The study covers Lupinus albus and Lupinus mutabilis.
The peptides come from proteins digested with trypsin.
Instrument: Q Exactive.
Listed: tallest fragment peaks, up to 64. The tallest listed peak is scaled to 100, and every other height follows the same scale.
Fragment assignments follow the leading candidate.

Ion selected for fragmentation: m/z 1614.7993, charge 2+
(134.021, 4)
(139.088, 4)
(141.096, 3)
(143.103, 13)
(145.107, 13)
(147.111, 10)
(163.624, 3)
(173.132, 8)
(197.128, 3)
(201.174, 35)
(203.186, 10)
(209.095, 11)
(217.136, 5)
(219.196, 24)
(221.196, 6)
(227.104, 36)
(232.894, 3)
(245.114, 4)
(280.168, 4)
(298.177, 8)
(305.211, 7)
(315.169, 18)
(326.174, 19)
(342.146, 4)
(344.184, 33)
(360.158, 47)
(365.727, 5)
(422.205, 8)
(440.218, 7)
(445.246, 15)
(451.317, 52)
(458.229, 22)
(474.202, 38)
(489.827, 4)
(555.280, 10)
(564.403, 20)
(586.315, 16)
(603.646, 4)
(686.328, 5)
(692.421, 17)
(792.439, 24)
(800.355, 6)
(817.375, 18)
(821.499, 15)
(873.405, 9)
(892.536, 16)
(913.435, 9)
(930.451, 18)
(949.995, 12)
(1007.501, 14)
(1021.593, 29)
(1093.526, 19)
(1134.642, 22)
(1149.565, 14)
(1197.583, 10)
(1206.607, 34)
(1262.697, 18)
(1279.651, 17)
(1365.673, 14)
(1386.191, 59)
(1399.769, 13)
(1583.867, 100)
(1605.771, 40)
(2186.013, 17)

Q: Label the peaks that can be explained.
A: 451.317 y1 | 564.403 y2 | 821.499 y4 | 892.536 y5 | 1021.593 y6 | 1399.769 y9 | 1583.867 y11 | 949.995 y14++ | 1007.501 y15++ | 2186.013 y17 | 1093.526 y17++ | 1206.607 y19++ | 1386.191 y22++ | 245.114 b2 | 344.184 b3 | 458.229 b4 | 555.280 b5 | 817.375 b7 | 930.451 b8 | 227.104 b2-H2O | 326.174 b3-H2O | 440.218 b4-H2O | 800.355 b7-NH3 | 913.435 b8-NH3 | 1197.583 b11-H2O | 1605.771 prec-H2O++ | 305.211 tag ion

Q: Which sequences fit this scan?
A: [Acetyl]-TTVNPFDLLGDDAEDPSHQIEAEQLK[iTRAQ8plex]
Confidence in the match: 0.99

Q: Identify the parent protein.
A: Hyaluronan/mRNA-binding protein domain-containing protein (LLUT_LOCUS3936, A0AAV1W1F3, Lupinus luteus), residues 2 to 27.

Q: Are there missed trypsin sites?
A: None.

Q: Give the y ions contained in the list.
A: y1, y2, y4, y5, y6, y9, y11, y14, y15, y17, y19 and y22.

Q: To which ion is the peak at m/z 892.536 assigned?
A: mz=892.536; ion=y5; description=the last 5 residues (AEQLK), charge 1+